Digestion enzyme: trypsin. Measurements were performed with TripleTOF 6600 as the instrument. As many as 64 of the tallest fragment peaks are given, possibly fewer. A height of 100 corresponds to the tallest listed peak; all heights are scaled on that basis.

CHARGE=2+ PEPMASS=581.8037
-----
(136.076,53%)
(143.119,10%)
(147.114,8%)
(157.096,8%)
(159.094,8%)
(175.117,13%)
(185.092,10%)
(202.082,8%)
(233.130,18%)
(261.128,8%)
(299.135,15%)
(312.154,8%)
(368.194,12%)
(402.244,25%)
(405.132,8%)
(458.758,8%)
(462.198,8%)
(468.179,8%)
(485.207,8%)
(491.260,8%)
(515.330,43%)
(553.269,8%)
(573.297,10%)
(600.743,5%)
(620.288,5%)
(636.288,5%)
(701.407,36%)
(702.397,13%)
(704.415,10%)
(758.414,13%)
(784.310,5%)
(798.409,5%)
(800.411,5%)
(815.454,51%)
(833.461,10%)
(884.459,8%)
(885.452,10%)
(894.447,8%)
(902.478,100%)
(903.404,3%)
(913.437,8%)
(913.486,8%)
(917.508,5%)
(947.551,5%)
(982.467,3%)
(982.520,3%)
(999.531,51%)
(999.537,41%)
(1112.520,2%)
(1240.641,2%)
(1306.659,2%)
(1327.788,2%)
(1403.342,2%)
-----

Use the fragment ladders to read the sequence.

The precursor is at m/z 581.8037, its charge is 2+, and its neutral mass is 1161.593 Da.

y series, reading in from the C-terminus, initial value water plus a proton (19.018):
y1 175.117: +156.099 = R
y3 402.244: +227.127 = a mass that would fit A + R, or L/I + N, or Q + V
y4 515.330: +113.086 = L/I
y5 701.407: +186.077 = W
y6 815.454: +114.047 = N
y7 902.478: +87.024 = S
y8 999.537: +97.059 = P
Last y ion to whole peptide (MH+): 163.06 = Y

Starting from a proton (1.007), the b series reads from the N-terminus:
b2 261.128: +260.121 = a mass that would fit L/I + M(+15.99), or P + Y
b4 462.198: +201.070 = a mass that would fit N + S

Result: YPSNWL[227.127 Da]R, incomplete where a mass is shown. Mass does not tell L from I, so L stands for either.

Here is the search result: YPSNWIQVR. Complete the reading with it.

The gap of 227.127 is QV, calculated 227.127.
Calculated mass 1161.593 Da; observed 1161.593 Da.

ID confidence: near certain, 99%
Ion assignments:
175.117: y1
402.244: y3
515.330: y4
701.407: y5
815.454: y6
902.478: y7
999.537: y8
261.128: b2
462.198: b4
884.459: y7-H2O
885.452: y7-NH3
982.520: y8-NH3
491.260: y8-H2O++
233.130: a2
573.297: precursor-NH3++
157.096: int PS-CO
185.092: int PS
202.082: int SN
299.135: int PSN
136.076: imm(Y)
159.094: imm(W)